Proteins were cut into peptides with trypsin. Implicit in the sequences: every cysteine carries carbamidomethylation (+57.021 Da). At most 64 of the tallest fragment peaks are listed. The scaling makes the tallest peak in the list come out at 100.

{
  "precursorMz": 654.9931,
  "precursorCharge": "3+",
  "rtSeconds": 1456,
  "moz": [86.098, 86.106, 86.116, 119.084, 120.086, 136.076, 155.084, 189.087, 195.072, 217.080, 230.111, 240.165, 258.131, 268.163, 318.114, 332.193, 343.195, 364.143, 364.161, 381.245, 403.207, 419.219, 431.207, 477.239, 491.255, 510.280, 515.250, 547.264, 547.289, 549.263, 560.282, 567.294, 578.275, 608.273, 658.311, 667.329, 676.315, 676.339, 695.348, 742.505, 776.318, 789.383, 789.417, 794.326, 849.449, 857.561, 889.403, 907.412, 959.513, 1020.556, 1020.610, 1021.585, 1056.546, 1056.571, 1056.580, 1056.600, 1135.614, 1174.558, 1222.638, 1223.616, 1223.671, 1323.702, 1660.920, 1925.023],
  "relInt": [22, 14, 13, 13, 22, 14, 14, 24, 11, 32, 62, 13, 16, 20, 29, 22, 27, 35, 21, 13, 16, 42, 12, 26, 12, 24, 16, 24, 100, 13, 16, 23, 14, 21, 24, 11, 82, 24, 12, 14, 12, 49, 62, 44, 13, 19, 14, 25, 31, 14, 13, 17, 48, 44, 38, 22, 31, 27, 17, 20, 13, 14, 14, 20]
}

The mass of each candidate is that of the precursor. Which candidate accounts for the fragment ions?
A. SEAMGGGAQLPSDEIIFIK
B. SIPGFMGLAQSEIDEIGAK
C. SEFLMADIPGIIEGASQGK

SEFLMADIPGIIEGASQGK, candidate C.

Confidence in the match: high, 99%
Identified fragments:
mz,ion
332.193,y3
419.219,y4
547.289,y6
676.315,y7
789.417,y8
959.513,y10
1056.571,y11
217.080,b2
364.143,b3
477.239,b4
608.273,b5
794.326,b7
907.412,b8
1174.558,b11
658.311,y7-H2O
776.318,b7-H2O
889.403,b8-H2O
189.087,a2
268.163,int IPG
381.245,int IPGI
86.098,immonium L/I